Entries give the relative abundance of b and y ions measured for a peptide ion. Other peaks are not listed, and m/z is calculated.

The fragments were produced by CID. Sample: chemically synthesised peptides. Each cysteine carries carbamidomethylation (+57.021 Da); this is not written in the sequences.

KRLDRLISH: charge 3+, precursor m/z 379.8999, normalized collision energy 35
> 122.058 2 [y2++]
> 143.105 1 [b2++]
> 156.077 798 [y1]
> 235.142 19 [y4++]
> 243.109 224 [y2]
> 257.161 15 [b4++]
> 285.203 52 [b2]
> 313.193 999 [y5++]
> 335.211 345 [b5++]
> 356.193 78 [y3]
> 370.706 160 [y6++]
> 391.753 115 [b6++]
> 398.287 19 [b3]
> 427.248 159 [y7++]
> 448.295 294 [b7++]
> 469.277 541 [y4]
> 491.811 860 [b8++]
> 505.299 54 [y8++]
> 513.314 499 [b4]
> 625.378 4 [y5]
> 669.415 5 [b5]
> 740.405 3 [y6]
> 782.500 2 [b6]
> 853.489 6 [y7]
> 895.584 1 [b7]

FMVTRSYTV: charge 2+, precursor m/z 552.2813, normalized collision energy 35
> 219.134 210 [y2]
> 279.116 425 [b2]
> 313.169 2 [y5++]
> 318.170 3 [b5++]
> 378.185 96 [b3]
> 382.197 29 [y3]
> 413.227 51 [y7++]
> 443.218 23 [b7++]
> 469.229 39 [y4]
> 478.747 6 [y8++]
> 479.232 47 [b4]
> 493.742 539 [b8++]
> 625.330 86 [y5]
> 635.333 112 [b5]
> 722.365 68 [b6]
> 726.378 427 [y6]
> 825.446 999 [y7]
> 885.429 441 [b7]
> 956.487 29 [y8]
> 986.476 149 [b8]

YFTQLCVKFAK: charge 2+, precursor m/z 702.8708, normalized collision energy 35
> 218.150 43 [y2]
> 311.139 195 [b2]
> 365.218 250 [y3]
> 412.187 97 [b3]
> 433.252 16 [y7++]
> 493.313 183 [y4]
> 497.281 45 [y8++]
> 520.765 6 [b8++]
> 540.245 55 [b4]
> 547.805 999 [y9++]
> 592.382 113 [y5]
> 594.299 10 [b9++]
> 621.339 214 [y10++]
> 629.818 42 [b10++]
> 653.329 119 [b5]
> 752.412 583 [y6]
> 813.360 40 [b6]
> 865.496 563 [y7]
> 912.428 120 [b7]
> 993.555 331 [y8]
> 1040.523 80 [b8]
> 1094.603 607 [y9]
> 1187.592 136 [b9]
> 1241.671 25 [y10]
> 1258.629 234 [b10]

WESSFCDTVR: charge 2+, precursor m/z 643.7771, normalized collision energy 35
> 274.187 21 [y2]
> 316.129 240 [b2]
> 375.235 59 [y3]
> 399.184 7 [y6++]
> 403.161 63 [b3]
> 442.700 3 [y7++]
> 486.216 16 [y8++]
> 490.193 65 [b4]
> 490.262 65 [y4]
> 550.737 4 [y9++]
> 637.262 13 [b5]
> 650.293 101 [y5]
> 797.292 124 [b6]
> 797.361 124 [y6]
> 884.393 158 [y7]
> 912.319 26 [b7]
> 971.425 999 [y8]
> 1013.367 5 [b8]
> 1100.468 51 [y9]
> 1112.435 18 [b9]